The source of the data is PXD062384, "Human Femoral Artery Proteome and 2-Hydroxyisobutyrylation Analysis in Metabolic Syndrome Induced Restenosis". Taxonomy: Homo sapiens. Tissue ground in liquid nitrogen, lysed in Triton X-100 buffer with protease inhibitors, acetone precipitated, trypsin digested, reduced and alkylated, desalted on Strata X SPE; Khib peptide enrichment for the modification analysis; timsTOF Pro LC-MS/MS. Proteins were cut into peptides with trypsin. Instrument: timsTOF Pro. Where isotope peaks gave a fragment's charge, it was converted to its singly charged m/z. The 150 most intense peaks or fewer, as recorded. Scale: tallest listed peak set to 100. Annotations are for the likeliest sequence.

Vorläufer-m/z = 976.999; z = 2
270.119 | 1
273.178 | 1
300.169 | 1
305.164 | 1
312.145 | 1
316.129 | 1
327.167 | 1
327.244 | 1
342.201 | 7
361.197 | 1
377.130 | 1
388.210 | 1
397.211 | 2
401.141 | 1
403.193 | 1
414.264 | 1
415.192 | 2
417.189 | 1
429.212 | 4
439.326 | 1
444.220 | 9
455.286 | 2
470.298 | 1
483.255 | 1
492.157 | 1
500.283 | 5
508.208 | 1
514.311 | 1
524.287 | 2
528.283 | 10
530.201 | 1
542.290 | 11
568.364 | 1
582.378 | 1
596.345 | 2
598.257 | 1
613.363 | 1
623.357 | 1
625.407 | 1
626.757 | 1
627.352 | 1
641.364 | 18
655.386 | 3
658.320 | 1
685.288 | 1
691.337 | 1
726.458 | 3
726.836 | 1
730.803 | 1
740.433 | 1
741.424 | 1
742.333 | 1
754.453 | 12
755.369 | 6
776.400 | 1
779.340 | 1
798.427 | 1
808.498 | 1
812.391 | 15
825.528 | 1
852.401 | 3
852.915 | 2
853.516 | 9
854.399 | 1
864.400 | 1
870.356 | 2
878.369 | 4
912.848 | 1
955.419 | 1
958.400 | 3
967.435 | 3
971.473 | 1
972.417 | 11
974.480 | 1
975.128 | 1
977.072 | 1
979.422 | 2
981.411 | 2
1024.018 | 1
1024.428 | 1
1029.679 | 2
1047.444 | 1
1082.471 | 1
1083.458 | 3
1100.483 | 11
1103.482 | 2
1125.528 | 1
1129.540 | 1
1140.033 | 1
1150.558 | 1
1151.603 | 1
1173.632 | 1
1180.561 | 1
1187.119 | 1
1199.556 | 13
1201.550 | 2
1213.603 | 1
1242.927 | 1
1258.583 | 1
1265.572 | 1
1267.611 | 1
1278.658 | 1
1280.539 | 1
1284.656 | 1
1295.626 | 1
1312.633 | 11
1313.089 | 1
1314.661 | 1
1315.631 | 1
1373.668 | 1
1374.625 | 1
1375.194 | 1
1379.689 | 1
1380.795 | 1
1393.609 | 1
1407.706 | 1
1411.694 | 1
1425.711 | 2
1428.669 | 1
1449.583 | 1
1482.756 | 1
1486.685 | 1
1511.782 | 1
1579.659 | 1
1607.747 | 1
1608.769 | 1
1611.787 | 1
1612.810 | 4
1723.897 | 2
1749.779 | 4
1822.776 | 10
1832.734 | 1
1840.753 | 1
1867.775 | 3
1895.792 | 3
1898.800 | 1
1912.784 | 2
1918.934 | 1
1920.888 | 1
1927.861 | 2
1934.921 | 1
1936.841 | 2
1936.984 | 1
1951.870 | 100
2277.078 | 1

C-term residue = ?
Aspartate [D].

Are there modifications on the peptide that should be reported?
Yep: carbamidomethylation on C9.

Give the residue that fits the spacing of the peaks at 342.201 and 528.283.
Subtraction gives 186.082, which matches the residue mass of tryptophan (W) (186.079).

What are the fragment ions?
444.220 y4; 658.320 y6 +DV; 755.369 y7 +P; 812.391 y8 +G; 972.417 y9 +C[+57.0215]; 1100.483 y10 +Q; 1199.556 y11 +V; 1312.633 y12 +I; 1425.711 y13 +I; 1611.787 y14 +W; 342.201 b3 +LVE; 528.283 b4 +W; 641.364 b5 +I; 754.453 b6 +I; 853.516 b7 +V; 1082.471 y10-H2O; 1083.458 y10-NH3; 1295.626 y12-NH3; 1407.706 y13-H2O; 623.357 b5-H2O; 1278.658 b11-NH3; 726.458 a6; 825.528 a7; 429.212 int EWI

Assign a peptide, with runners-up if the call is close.
1. LVEWIIVQC[+57.0215]GPDVGRPD 99%

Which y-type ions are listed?
y4, y6, y7, y8, y9, y10, y11, y12, y13 and y14.

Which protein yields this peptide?
Transgelin (TAGLN, Q01995), residues 30 to 46.

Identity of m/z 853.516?
The annotation at m/z 853.516 is b7, which stands for the first 7 residues (LVEWIIV), charge 1+.